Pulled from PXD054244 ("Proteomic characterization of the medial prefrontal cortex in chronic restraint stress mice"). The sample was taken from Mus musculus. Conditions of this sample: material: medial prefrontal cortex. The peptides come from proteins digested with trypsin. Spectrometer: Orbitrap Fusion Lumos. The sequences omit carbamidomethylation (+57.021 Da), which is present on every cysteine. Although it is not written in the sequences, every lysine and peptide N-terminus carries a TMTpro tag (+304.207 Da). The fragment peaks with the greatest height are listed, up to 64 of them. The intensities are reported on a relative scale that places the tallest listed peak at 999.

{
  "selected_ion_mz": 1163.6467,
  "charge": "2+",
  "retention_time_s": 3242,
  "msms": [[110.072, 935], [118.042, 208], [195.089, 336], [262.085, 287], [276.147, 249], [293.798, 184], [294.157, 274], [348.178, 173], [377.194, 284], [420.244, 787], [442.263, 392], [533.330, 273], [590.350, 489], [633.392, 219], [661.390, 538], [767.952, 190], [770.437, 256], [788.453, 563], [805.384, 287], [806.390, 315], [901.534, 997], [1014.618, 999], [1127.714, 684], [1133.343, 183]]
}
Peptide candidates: {"DLGPTLLIHGVTPVTCTDL": "99%"}
Mods: only the fixed ones | Elemental formula: C97[13C]7H173N23[15N]2O32S | Explained intensity: 78% | Cleavages seen: 10 of 18 | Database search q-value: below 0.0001 | Precursor neutral mass: 2325.279 Da | Order not shown by the fragments: P4-T5, H9-G10, V11-T12, P13-C16, T17-L19
Peak assignments: 1014.62 (b7) | 901.53 (b6) | 110.07 (imm(H)) | 420.24 (b1) | 1127.71 (b8) | 788.45 (b5) | 661.39 (b10++) | 590.35 (b3) | 195.09 (internal HG) | 805.38 (y7) | 262.09 (internal TC) | 294.16 (internal HGV) | 533.33 (b2) | 770.44 (b5-H2O) | 348.18 (y3)